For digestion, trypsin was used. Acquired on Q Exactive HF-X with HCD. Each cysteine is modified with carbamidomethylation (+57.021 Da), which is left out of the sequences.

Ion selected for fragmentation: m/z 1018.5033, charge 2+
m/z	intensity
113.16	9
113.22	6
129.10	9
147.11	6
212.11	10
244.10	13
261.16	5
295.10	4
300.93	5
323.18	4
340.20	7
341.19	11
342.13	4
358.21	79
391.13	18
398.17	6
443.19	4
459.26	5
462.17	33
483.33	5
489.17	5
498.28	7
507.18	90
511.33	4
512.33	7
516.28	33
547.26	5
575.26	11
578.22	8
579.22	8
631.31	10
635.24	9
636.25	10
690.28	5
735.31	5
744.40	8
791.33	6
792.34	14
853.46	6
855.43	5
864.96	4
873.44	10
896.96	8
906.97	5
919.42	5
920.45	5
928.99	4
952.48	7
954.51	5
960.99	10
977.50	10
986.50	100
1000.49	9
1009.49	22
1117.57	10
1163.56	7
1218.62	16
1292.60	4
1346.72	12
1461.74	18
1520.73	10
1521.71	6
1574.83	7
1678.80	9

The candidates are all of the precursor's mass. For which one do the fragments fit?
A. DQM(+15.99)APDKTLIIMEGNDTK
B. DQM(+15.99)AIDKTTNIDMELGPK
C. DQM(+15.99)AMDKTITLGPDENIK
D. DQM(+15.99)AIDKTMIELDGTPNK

D, sequence DQM(+15.99)AIDKTMIELDGTPNK. The b and y ion matches total 6 for A, 13 for B, 7 for C and 22 for D.

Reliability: 99%
Peak labels: 147.11 (y1); 261.16 (y2); 358.21 (y3); 459.26 (y4); 516.28 (y5); 631.31 (y6); 744.40 (y7); 873.44 (y8); 1117.57 (y10); 1218.62 (y11); 1346.72 (y12); 1461.74 (y13); 1574.83 (y14); 896.96 (y16^2+); 960.99 (y17^2+); 244.10 (b2); 391.13 (b3); 462.17 (b4); 575.26 (b5); 690.28 (b6); 919.42 (b8); 1163.56 (b10); 1292.60 (b11); 1520.73 (b13); 1678.80 (b15); 129.10 (y1-18); 340.20 (y3-18); 341.19 (y3-17); 498.28 (y5-18); 855.43 (y8-18); 864.96 (y16-64^2+); 928.99 (y17-64^2+); 952.48 (y17-17^2+); 398.17 (b4-64); 547.26 (a5); 986.50 (precursor-64^2+); 1009.49 (precursor-18^2+); 212.11 (int. PN)